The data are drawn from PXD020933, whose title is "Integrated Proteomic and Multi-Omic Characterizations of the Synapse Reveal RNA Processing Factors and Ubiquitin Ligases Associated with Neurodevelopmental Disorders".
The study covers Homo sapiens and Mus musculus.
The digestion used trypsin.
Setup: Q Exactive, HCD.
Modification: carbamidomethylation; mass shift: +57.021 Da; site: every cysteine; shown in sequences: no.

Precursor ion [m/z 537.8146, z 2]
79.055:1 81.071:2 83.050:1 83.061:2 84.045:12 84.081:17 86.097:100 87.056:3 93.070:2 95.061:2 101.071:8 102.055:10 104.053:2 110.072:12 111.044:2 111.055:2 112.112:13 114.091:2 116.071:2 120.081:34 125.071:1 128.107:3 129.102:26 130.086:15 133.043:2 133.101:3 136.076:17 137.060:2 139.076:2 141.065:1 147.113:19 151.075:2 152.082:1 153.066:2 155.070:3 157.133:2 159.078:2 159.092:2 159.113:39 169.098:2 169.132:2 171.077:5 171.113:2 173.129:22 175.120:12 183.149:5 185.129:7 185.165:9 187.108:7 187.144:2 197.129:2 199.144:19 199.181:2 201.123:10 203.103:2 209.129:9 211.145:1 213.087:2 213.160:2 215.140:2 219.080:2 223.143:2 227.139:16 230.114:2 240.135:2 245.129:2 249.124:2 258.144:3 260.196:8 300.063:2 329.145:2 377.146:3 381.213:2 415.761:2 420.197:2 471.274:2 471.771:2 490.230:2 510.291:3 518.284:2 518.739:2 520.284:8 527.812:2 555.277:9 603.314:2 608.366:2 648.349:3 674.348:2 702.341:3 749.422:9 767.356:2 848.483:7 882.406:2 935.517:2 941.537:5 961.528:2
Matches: {"(+26)-ISVNDFIIK": "strong"}
Modified residues: an acetaldehyde adduct on the N-terminus; Backbone bonds with an ion: 7 of 8; Measured neutral mass: 1073.615 Da; Stretches of unproven order: N4-D5
Ion assignments: y1 at 147.11, y2 at 260.20, y6 at 749.42, y7 at 848.48, y8 at 935.52, b2 at 227.14, b5 at 555.28, b6 at 702.34, y1-H2O at 129.10, y1-NH3 at 130.09, b2-H2O at 209.13, a1 at 112.11, a2 at 199.14, a6 at 674.35, int(SV-CO) at 159.11, int(SV-H2O) at 169.10, int(SV) at 187.11, int(VND) at 329.15, int(NDF) at 377.15, int(NDFI) at 490.23, immonium K-NH3 at 84.08, immonium L/I at 86.10, immonium N at 87.06, immonium F at 120.08